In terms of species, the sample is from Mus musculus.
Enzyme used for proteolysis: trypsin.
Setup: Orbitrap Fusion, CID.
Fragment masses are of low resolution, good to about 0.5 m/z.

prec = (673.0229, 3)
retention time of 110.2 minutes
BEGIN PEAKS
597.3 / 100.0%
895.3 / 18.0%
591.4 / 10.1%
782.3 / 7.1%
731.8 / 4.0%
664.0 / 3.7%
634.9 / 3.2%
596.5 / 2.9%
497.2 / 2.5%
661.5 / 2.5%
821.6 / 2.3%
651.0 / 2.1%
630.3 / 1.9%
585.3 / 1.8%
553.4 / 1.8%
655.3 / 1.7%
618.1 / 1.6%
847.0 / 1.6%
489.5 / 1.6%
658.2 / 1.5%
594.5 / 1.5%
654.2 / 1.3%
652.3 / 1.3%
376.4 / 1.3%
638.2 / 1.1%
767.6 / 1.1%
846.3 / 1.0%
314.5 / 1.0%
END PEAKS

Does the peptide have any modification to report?
Yes, it carries a TMT 6/10/11-plex tag on K15.

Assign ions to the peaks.
- 731.8: y10++
- 782.3: y11++
- 597.3: y13+++
- 634.9: y14+++
- 821.6: b14++
- 591.4: y13-H2O+++ or y13-NH3+++
- 895.3: y13++ or b8-NH3

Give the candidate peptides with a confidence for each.
1) DLPETLNELHLDHNK[TMT6plex]: almost certain